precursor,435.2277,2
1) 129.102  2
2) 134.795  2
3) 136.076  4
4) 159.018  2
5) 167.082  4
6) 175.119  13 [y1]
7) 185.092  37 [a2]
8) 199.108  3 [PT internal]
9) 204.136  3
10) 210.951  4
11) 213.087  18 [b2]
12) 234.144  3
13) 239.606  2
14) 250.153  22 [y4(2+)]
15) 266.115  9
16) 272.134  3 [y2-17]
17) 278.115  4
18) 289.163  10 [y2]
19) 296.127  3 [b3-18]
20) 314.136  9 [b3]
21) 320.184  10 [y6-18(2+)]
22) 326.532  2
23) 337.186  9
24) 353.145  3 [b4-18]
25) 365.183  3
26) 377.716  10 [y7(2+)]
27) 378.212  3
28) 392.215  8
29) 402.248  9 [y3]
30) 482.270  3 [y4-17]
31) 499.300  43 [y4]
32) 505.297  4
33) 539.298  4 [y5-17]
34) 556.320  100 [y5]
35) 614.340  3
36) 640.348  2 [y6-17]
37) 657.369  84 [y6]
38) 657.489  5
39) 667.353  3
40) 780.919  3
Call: DPTGPLNR (confidence 99%)
Modifications: none | Elemental formula: C36H60N12O13 | Bond coverage: 7 of 7 | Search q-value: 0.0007 | Residues the ladder does not order: none

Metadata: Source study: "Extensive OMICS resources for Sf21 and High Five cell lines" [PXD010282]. The study covers Spodoptera frugiperda and Trichoplusia ni. Sample conditions: strain: High Five; material: cells; extract: tryptic peptides, high pH reversed-phase prefractionated; method: MaxQuant Andromeda peak list, HCD FTMS. Proteins were digested with trypsin. Where isotope peaks gave a fragment's charge, it was converted to its singly charged m/z.